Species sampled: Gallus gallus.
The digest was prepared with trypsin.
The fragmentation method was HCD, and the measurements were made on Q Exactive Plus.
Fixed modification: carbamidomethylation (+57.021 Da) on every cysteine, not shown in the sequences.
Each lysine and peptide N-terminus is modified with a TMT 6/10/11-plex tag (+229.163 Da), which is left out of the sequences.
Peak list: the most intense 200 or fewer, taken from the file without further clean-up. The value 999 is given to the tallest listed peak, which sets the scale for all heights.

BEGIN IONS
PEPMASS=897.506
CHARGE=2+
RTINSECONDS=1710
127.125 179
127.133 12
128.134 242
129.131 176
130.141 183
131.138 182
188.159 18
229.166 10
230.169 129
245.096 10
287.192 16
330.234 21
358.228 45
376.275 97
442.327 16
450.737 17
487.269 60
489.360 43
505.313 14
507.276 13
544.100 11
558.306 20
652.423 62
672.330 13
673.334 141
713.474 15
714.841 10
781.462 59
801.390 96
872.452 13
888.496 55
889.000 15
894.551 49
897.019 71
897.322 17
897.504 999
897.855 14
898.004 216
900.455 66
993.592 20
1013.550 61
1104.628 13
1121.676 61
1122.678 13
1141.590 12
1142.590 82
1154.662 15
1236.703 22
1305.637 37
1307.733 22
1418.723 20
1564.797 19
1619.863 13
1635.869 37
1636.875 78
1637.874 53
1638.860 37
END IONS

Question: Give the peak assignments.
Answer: y1 376.275 | y2 489.360 | y3 652.423 | y4 781.462 | y5 894.551 | y7 1121.676 | y8 1236.703 | y9 1307.733 | b1 287.192 | b2 358.228 | b3 487.269 | b4 558.306 | b5 673.334 | b6 801.390 | b7 900.455 | b8 1013.550 | b9 1142.590 | b10 1305.637 | b11 1418.723 | a2 330.234 | parent-18^2 888.496 | parent^2 897.504 | whole tag 230.169 | reporter 127.125 | reporter 127.133 | reporter 128.134 | reporter 129.131 | reporter 130.141 | reporter 131.138 | parent-18^2 isotope 889.000 | parent^2 isotope 898.004 | y7 isotope 1122.678

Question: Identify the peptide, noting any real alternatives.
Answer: {"GAEADQVIEYLK": "very strong, 99%"}

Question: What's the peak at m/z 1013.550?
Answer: The ion observed at m/z 1013.550 is b8. It represents the first 8 residues (GAEADQVI), charge 1+.

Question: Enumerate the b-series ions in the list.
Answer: b1, b2, b3, b4, b5, b6, b7, b8, b9, b10 and b11.